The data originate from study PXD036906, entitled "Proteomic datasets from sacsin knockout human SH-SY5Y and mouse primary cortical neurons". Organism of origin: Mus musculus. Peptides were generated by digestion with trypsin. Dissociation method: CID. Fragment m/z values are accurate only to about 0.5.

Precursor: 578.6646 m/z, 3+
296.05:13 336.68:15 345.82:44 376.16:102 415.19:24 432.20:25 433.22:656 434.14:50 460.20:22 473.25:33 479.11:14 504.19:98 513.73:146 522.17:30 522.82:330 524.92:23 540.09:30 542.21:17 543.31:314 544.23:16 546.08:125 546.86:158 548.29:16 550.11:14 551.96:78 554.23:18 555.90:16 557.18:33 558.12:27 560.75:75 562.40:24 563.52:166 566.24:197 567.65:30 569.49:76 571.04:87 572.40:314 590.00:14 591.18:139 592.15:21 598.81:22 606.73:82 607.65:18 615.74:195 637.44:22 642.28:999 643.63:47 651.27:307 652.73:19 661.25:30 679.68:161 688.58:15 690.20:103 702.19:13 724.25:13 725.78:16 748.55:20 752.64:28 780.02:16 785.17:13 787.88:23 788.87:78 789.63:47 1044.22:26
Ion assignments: {"345.82": "y5(2+)", "376.16": "y1", "415.19": "y2-18", "433.22": "y2", "434.14": "y2 iso1", "473.25": "b7(2+)", "504.19": "y3", "513.73": "b8-18(2+)", "522.82": "b8(2+)", "563.52": "b9-18(2+)", "572.40": "b9(2+)", "591.18": "y4", "592.15": "y4 iso1", "606.73": "b10-18(2+)", "642.28": "b11-18(2+)", "651.27": "b11(2+)", "679.68": "b12(2+)", "690.20": "y5"}
Candidate sequences: {"(tmt)-TGVNENTVVSAGK(tmt)": "near certain"}
Modifications: a TMT 6/10/11-plex tag on the N-terminus and a TMT 6/10/11-plex tag on K13; Chemical formula: C68[13C]8H130N18[15N]2O25; Calculated monoisotopic mass: 1732.9725 Da; Error: -0.3 ppm; Backbone bonds with an ion: 6 of 12; Protein's organism: Mus musculus; Precursor neutral mass: 1732.972 Da